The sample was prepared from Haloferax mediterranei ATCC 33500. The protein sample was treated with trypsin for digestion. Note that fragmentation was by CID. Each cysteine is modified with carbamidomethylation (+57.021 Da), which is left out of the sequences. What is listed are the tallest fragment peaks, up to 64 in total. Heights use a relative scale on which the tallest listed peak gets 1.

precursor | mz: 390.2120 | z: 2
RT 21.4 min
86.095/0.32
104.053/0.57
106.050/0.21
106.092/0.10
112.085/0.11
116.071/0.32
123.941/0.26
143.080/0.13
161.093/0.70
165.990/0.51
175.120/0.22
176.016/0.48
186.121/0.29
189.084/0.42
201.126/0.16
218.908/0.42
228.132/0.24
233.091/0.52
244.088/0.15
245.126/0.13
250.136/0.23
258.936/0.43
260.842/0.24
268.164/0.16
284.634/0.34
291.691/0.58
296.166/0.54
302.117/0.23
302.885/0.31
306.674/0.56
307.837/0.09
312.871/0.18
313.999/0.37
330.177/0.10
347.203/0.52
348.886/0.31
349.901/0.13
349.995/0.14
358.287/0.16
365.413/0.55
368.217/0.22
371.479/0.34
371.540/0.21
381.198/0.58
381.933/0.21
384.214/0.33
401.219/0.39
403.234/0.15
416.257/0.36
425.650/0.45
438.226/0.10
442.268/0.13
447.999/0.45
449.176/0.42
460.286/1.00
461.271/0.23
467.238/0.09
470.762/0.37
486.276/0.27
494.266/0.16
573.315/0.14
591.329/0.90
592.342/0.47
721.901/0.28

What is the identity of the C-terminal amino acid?
Residue: arginine (R).

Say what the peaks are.
* 86.10 = imm L/I
* 104.05 = imm M
* 112.09 = imm R-NH3
* 161.09 = a2
* 175.12 = y1
* 189.08 = b2
* 296.17 = y5 2+
* 302.12 = b3-H2O
* 330.18 = y3-NH3
* 347.20 = y3
* 381.20 = precursor-H2O 2+
* 460.29 = y4
* 573.32 = y5-H2O
* 591.33 = y5

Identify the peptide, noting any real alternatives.
1) STMLTAR, 90%

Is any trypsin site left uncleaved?
No site was missed.

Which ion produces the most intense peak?
Ion y4 is the peak at m/z 460.286: the last 4 residues (LTAR), charge 1+.

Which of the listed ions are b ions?
b2.

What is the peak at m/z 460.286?
The peak at m/z 460.286 comes from y4, that is, the last 4 residues (LTAR), charge 1+.